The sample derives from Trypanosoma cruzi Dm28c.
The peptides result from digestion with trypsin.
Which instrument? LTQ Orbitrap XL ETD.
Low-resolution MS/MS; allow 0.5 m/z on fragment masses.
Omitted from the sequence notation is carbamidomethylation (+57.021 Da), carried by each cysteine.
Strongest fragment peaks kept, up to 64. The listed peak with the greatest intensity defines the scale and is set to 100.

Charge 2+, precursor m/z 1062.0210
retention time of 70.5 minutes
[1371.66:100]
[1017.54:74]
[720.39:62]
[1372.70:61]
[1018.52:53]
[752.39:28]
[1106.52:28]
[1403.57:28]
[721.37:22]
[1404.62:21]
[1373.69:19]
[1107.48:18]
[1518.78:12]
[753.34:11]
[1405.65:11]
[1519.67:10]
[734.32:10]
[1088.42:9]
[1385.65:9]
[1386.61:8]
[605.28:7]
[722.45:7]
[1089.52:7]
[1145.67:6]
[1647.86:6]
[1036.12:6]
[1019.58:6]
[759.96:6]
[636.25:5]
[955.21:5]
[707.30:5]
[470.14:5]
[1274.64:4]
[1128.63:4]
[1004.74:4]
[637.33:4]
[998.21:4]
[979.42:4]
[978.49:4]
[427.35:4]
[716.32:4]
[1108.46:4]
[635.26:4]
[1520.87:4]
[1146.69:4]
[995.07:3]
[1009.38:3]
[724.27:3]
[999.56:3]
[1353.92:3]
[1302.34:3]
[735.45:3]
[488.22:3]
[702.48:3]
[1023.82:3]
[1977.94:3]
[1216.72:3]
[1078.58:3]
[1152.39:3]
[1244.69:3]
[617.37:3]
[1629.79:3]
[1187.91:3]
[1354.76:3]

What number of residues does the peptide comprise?
A total of 19 residues.

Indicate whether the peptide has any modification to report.
No, none.

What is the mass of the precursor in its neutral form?
2122.027 Da, i.e. (m/z − 1.00728) × 2.

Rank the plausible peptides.
DVGGFEFPEQPSIPTEVFK
Reliability: 99%

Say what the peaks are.
m/z 605.28: b(6)+
m/z 702.48: y(6)-H2O+
m/z 720.39: y(6)+
m/z 721.37: y(6)+ isotope
m/z 724.27: a(7)+
m/z 734.32: b(7)-H2O+
m/z 735.45: b(7)-H2O+ isotope
m/z 752.39: b(7)+
m/z 753.34: b(7)+ isotope
m/z 759.96: y(13)++
m/z 955.21: y(17)++
m/z 978.49: b(9)+
m/z 999.56: y(9)-H2O+
m/z 1004.74: y(18)++
m/z 1017.54: y(9)+
m/z 1018.52: y(9)+ isotope
m/z 1078.58: a(10)+
m/z 1088.42: b(10)-H2O+
m/z 1106.52: b(10)+
m/z 1107.48: b(10)+ isotope
m/z 1128.63: y(10)-NH3+
m/z 1145.67: y(10)+
m/z 1146.69: y(10)+ isotope
m/z 1274.64: y(11)+
m/z 1371.66: y(12)+
m/z 1372.70: y(12)+ isotope
m/z 1385.65: b(13)-H2O+
m/z 1403.57: b(13)+
m/z 1404.62: b(13)+ isotope
m/z 1518.78: y(13)+
m/z 1519.67: y(13)+ isotope
m/z 1629.79: y(14)-H2O+
m/z 1647.86: y(14)+